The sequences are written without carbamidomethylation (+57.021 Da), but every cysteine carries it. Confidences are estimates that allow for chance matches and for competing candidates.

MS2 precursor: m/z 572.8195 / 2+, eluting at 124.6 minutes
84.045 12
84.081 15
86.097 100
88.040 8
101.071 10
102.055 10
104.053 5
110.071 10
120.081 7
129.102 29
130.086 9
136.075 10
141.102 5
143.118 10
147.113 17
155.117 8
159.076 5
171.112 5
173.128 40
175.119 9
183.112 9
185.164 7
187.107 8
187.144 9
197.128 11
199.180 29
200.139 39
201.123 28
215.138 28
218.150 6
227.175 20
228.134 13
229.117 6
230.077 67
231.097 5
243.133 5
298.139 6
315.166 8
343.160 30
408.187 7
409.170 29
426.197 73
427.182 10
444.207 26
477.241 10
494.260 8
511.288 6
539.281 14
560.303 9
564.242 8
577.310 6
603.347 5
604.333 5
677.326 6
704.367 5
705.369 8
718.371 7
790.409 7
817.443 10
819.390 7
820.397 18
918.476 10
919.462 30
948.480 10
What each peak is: imm(L/I) 86.097 | a_2 199.180 | b_2 227.175 | imm(Q-NH3) 84.045 | imm(Q) 101.071 | y_5 477.241 | y_1 175.119 | imm(D) 88.040 | y_8 819.390 | y_7 704.367
Likeliest peptide: ILVDQVTGGSR
Reliability: confident
Modified residues: none
Chemical formula: C48H85N15O17
Error: -0.3 ppm
Intensity explained: 21%
Bond coverage: 5 of 10
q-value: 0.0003
From protein: ELAV-like protein (elavl4, A0AB32U130)
Residues: 248-258
Species: Danio rerio
Precursor neutral mass: 1143.624 Da

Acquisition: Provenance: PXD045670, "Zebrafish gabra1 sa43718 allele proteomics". Source species: Danio rerio. Sample details: material: whole brain homogenate. Protease: trypsin. Mass spectrometer used: Q Exactive.